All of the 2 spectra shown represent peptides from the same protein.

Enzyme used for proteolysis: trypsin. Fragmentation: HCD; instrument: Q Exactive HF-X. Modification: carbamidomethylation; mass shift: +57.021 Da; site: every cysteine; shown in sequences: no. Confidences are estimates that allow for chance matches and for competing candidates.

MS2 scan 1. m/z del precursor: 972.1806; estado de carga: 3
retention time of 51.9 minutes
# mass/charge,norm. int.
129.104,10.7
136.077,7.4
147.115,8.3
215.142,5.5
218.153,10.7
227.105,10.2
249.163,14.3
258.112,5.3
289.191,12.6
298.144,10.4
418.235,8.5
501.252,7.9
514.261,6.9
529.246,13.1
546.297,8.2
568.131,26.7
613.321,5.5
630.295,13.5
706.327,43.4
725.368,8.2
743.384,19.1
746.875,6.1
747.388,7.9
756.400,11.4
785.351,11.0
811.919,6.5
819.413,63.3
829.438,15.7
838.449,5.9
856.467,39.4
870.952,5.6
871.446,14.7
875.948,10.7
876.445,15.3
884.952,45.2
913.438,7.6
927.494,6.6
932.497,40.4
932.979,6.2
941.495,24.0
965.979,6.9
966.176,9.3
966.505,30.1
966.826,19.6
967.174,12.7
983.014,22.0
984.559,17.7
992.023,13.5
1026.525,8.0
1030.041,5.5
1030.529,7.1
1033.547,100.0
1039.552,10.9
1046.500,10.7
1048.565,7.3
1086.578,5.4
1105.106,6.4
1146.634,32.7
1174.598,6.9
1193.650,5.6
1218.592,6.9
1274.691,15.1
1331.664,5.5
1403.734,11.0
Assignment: YIDHTLLKPEATEEQITILCQEAAK
Reliability: 99%
Not ruled out: none in contention
Fragment annotation:
129.104  y1-H2O
136.077  immonium Y
147.115  y1
215.142  int(TL)
218.153  y2
227.105  int(PE)
249.163  a2
258.112  int(EQ)
289.191  y3
298.144  int(PEA)
418.235  y4
501.252  a4
529.246  b4
546.297  y5
630.295  b5
706.327  y6
725.368  b6-H2O
743.384  b6
747.388  b13-H2O++
756.400  b13++
811.919  b14-H2O++
819.413  y7
838.449  b7-H2O
856.467  b7
875.948  b15-H2O++
876.445  b15-NH3++
884.952  b15++
932.497  y8
932.979  b16-NH3++
941.495  b16++
965.979  y17++
966.176  prec-H2O+++
966.505  prec-NH3+++
983.014  b17-H2O++
984.559  b8
992.023  b17++
1030.041  y18++
1033.547  y9
1039.552  b18-H2O++
1048.565  b18++
1086.578  y19++
1105.106  b19++
1146.634  y10
1193.650  y21++
1274.691  y11
1403.734  y12

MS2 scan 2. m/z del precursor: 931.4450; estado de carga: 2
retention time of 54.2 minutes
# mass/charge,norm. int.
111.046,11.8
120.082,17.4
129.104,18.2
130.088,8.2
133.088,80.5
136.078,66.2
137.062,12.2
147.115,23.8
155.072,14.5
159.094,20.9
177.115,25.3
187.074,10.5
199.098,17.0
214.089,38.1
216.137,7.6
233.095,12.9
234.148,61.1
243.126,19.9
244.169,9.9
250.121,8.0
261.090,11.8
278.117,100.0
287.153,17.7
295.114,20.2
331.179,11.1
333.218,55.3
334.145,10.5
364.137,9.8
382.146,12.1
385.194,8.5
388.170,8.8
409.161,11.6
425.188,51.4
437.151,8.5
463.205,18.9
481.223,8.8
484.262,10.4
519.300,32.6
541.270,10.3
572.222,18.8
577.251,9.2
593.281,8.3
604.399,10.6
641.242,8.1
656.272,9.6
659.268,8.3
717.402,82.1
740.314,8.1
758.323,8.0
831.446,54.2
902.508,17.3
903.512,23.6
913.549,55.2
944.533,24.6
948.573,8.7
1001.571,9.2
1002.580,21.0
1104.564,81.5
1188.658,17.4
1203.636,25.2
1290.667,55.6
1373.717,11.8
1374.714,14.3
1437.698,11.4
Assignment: YNFM[Oxidation]SVCINPTWVSK
Reliability: 99%
Not ruled out: none in contention
Fragment annotation:
120.082  immonium F
129.104  y1-H2O
130.088  y1-NH3
136.078  immonium Y
147.115  y1
159.094  immonium W
216.137  y2-H2O
234.148  y2
250.121  a2
261.090  b2-NH3
278.117  b2
295.114  int(FM[Oxidation])
333.218  y3
334.145  int(M[Oxidation]SV)
364.137  int(FM[Oxidation]S-H2O)
382.146  int(FM[Oxidation]S)
385.194  int(PTW)
388.170  int(CIN)
409.161  int(NFM[Oxidation])
425.188  b3
484.262  int(PTWV)
519.300  y4
572.222  b4
641.242  b5-H2O
717.402  y6
740.314  b6-H2O
758.323  b6
831.446  y7
944.533  y8
1104.564  y9
1203.636  y10
1290.667  y11
1437.698  y12

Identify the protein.
Deoxyribose-phosphate aldolase (deoC, A0AAW9JNJ1, Carnobacterium maltaromaticum).

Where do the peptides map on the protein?
YIDHTLLKPEATEEQITILCQEAAK (8-32), YNFMSVCINPTWVSK (33-47).

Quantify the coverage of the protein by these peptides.
Residues covered: 40; residues in the protein: 223; coverage: 18%.